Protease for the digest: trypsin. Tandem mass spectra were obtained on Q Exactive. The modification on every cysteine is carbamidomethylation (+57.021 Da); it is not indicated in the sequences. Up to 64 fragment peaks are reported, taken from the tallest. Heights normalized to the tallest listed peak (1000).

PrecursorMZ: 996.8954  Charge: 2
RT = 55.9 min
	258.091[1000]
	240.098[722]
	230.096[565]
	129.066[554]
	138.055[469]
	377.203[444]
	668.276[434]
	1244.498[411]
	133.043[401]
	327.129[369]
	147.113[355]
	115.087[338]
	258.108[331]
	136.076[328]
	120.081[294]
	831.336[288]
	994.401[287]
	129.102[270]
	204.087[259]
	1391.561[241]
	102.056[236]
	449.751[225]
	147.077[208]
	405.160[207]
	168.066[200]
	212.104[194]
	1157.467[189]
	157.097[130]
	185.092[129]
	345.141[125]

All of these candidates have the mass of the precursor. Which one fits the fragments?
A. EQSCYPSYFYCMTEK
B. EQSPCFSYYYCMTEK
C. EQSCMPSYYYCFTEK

B
Matched fragment ions of the b and y series: 6 for A, 10 for B and 4 for C.

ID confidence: 99%
Fragment assignments: 147.113 y1, 377.203 y3, 668.276 y5, 831.336 y6, 994.401 y7, 1157.467 y8, 1244.498 y9, 1391.561 y10, 258.108 b2, 345.141 b3, 129.102 y1-18, 240.098 b2-18, 327.129 b3-18, 102.056 a1, 157.097 int. SP-28, 185.092 int. SP, 230.096 int. PC-28, 258.091 int. PC, 405.160 int. PCF, 120.081 immonium F, 133.043 immonium C(cam), 136.076 immonium Y